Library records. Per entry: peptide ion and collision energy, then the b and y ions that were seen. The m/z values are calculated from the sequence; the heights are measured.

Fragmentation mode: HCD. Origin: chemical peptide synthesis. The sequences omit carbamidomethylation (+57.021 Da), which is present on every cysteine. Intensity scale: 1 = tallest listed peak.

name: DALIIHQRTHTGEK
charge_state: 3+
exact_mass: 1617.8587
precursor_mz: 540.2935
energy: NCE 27
mzs: [147.113, 187.071, 300.155, 333.177, 413.239, 414.720, 434.225, 478.749, 524.799, 526.324, 547.279, 571.283, 593.328, 603.821, 643.852, 660.363, 663.382, 672.331, 716.905, 736.884, 752.423, 828.432, 956.491, 1093.550]
intensities: [0.04, 0.24, 0.29, 0.01, 0.09, 0.01, 0.02, 0.08, 0.01, 0.01, 0.35, 0.01, 0.01, 0.86, 0.03, 1.00, 0.02, 0.01, 0.55, 0.08, 0.02, 0.01, 0.02, 0.01]
assignment: ["y1", "b2", "b3", "y3", "b4", "y7(2+)", "y4", "y8(2+)", "b9(2+)", "b5", "y9(2+)", "y5", "b10(2+)", "y10(2+)", "b11(2+)", "y11(2+)", "b6", "y6", "y12(2+)", "b13(2+)", "y13(2+)", "y7", "y8", "y9"]

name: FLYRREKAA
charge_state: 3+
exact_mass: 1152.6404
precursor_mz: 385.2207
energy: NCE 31
mzs: [161.092, 261.160, 365.720, 368.716, 433.238, 447.251, 497.285, 503.793, 532.804, 574.331, 580.324]
intensities: [0.07, 0.05, 0.02, 0.06, 0.08, 0.38, 0.39, 1.00, 0.04, 0.03, 0.02]
assignment: ["y2", "b2", "y6(2+)", "b5(2+)", "b6(2+)", "y7(2+)", "b7(2+)", "y8(2+)", "b8(2+)", "y5", "b4"]

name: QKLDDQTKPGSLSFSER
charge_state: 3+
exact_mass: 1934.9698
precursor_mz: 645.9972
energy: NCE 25
mzs: [175.119, 257.161, 370.245, 391.194, 479.254, 485.272, 490.246, 527.780, 538.262, 554.293, 599.807, 600.299, 604.817, 625.294, 656.349, 668.846, 699.865, 726.360, 728.357, 738.378, 783.873, 825.410, 829.405, 840.415, 881.436, 882.432, 904.463, 957.500, 979.484, 1107.579, 1208.627]
intensities: [0.07, 0.05, 0.09, 0.04, 0.08, 0.03, 0.72, 0.01, 0.07, 0.14, 0.01, 0.08, 0.08, 0.20, 0.02, 0.33, 0.01, 0.32, 0.02, 0.07, 0.40, 0.05, 0.06, 1.00, 0.02, 0.09, 0.04, 0.07, 0.71, 0.02, 0.01]
assignment: ["y1", "b2", "b3", "y3", "b8(2+)", "b4", "y9(2+)", "b9(2+)", "y4", "y10(2+)", "b11(2+)", "b5", "y11(2+)", "y5", "b12(2+)", "y12(2+)", "b13(2+)", "y13(2+)", "b6", "y6", "y14(2+)", "y7", "b7", "y15(2+)", "b16(2+)", "y8", "y16(2+)", "b8", "y9", "y10", "y11"]